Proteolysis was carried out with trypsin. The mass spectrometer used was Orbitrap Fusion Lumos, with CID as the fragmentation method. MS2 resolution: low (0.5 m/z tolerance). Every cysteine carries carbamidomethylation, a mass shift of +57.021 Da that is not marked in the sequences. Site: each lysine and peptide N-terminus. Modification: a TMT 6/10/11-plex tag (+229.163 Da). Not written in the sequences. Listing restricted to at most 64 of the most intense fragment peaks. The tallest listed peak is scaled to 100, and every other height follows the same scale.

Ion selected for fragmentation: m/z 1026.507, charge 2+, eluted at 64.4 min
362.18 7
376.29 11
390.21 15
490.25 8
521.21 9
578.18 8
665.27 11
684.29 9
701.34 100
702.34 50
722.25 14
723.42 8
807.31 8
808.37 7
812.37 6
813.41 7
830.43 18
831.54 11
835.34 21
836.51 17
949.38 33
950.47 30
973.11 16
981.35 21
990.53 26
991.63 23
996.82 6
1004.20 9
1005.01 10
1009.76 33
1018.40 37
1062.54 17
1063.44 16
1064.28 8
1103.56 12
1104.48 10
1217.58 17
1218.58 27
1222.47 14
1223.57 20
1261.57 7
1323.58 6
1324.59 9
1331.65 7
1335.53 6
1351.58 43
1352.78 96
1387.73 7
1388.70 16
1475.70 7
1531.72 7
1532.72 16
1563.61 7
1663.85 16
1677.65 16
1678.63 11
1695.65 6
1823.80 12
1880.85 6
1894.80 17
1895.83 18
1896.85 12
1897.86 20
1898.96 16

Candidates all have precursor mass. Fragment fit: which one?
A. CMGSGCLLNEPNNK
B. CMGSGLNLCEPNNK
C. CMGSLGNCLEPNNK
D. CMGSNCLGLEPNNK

B, peptide CMGSGLNLCEPNNK.

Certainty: secure
Matched peaks: 376.29 y1 | 490.25 y2 | 701.34 y4 | 830.43 y5 | 990.53 y6 | 1103.56 y7 | 1217.58 y8 | 1387.73 y10 | 1531.72 y12 | 390.21 b1 | 521.21 b2 | 578.18 b3 | 665.27 b4 | 722.25 b5 | 835.34 b6 | 949.38 b7 | 1062.54 b8 | 1222.47 b9 | 1351.58 b10 | 684.29 y4-NH3 | 812.37 y5-H2O | 813.41 y5-NH3 | 362.18 a1 | 807.31 a6 | 1323.58 a10 | 1018.40 precursor-NH3++ | 702.34 y4 13C | 723.42 b5 13C | 831.54 y5 13C | 1104.48 y7 13C